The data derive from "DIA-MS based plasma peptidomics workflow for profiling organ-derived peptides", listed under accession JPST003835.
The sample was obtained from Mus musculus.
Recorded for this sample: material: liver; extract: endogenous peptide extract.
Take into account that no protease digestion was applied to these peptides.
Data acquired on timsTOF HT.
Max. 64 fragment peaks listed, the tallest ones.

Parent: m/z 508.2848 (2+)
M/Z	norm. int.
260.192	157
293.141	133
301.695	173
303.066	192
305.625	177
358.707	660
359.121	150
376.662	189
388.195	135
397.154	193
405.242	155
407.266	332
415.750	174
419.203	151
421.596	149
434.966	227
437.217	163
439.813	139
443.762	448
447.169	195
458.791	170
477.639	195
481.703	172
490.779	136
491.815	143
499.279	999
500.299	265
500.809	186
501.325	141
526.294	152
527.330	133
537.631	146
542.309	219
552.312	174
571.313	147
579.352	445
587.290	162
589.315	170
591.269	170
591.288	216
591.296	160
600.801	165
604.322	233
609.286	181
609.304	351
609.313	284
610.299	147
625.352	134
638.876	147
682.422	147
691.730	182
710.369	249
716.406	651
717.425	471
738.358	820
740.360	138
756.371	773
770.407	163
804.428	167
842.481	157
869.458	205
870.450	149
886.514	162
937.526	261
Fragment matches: y2 at 260.192, y3 at 407.266, y5 at 579.352, y6 at 716.406, y6++ at 358.707, y8 at 886.514, y8++ at 443.762, b4 at 437.217, b6 at 609.304, b7 at 756.371, b8 at 869.458, b4-H2O at 419.203, b6-H2O at 591.288, b7-H2O at 738.358, p-H2O++ at 499.279
Matches:
#1 EGIHTAFLK (prob. 0.99)
PTMs: none; Formula: C47H74N12O13; Calculated mass: 1014.5498 Da; Share of listed intensity explained: 43%; Bond coverage: 6 of 8; Protein match: Carbamoyl-phosphate synthase [ammonia], mitochondrial (Cps1, Q8C196); Residues: 1340-1348; Taxon: Mus musculus; Neutral mass: 1014.555 Da; Stretches of unproven order: G2-I3, T5-A6